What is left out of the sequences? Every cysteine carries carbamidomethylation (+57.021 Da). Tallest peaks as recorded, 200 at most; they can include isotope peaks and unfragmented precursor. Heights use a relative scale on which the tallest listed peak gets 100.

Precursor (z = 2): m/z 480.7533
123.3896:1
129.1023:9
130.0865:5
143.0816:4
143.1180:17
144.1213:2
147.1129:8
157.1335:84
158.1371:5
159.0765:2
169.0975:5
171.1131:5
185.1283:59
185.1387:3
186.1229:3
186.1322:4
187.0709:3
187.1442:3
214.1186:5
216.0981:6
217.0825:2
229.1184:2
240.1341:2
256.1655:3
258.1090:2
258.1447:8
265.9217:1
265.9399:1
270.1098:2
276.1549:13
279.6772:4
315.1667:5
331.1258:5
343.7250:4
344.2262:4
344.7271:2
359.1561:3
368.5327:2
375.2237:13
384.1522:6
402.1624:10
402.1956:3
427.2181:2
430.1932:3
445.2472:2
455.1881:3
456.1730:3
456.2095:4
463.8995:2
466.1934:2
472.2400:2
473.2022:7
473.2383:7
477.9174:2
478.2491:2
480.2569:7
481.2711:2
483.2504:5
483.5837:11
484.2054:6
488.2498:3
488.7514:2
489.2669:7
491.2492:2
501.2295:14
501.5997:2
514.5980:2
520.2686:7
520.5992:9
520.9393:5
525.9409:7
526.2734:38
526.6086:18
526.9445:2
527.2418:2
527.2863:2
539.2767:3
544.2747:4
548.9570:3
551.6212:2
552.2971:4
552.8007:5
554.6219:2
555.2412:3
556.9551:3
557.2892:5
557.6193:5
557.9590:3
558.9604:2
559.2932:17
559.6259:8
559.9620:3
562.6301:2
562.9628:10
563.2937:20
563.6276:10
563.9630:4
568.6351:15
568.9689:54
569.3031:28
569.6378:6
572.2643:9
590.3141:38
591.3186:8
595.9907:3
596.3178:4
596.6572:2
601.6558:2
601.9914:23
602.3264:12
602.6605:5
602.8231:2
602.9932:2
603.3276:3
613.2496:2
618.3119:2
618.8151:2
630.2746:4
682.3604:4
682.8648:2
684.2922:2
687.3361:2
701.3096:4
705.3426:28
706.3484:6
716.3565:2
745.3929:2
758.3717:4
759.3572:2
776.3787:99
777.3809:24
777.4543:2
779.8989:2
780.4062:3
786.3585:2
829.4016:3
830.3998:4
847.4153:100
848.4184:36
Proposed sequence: IAADTNVEK
Confidence: confident, 99%
Not ruled out: -
Mods: none | Elemental formula: C40H69N11O16 | Precursor error: -0.3 ppm | Intensity explained: 52% | Bond coverage: 8 of 8 | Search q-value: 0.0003 | From protein: GATOR complex protein NPRL2-like (LOC113504071, A0A7E5WMI3) | Organism: Trichoplusia ni
Identified fragments: y1-H2O (129.1023), y1-NH3 (130.0865), AA internal (143.0816), y1 (147.1129), a2 (157.1335), a2 13C (158.1371), AD-CO internal (159.0765), b2 (185.1283), NV-CO internal (186.1229), b2 13C (186.1322), AD internal (187.0709), NV internal (214.1186), TN internal (216.0981), DT internal (217.0825), VE internal (229.1184), b3 (256.1655), AAD internal (258.1090), y2-H2O (258.1447), y2 (276.1549), TNV internal (315.1667), DTN internal (331.1258), AADT internal (359.1561), y3 (375.2237), ADTN internal (402.1624), DTNV internal (430.1932), b5 (472.2400), y4 (489.2669), y5 (590.3141), y5 13C (591.3186), y6-H2O (687.3361), y6 (705.3426), y6 13C (706.3484), y7-H2O (758.3717), y7-NH3 (759.3572), y7 (776.3787), y7 13C (777.3809), y8-H2O (829.4016), y8 (847.4153), y8 13C (848.4184)

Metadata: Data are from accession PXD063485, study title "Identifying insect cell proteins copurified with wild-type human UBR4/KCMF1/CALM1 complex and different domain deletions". Organism(s): Trichoplusia ni. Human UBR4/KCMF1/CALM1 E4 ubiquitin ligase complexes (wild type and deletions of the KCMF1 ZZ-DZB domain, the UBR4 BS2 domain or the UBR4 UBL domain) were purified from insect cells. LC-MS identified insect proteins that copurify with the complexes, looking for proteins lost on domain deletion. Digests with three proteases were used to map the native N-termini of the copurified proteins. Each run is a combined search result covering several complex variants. Experimental condition: strain: High Five cells; material: purified recombinant human UBR4/KCMF1/CALM1 complex with copurified insect proteins; extract: HisTrap affinity and size-exclusion purification. Proteins were proteolysed with trypsin. Instrument: Orbitrap Exploris 480 (fragmentation by HCD).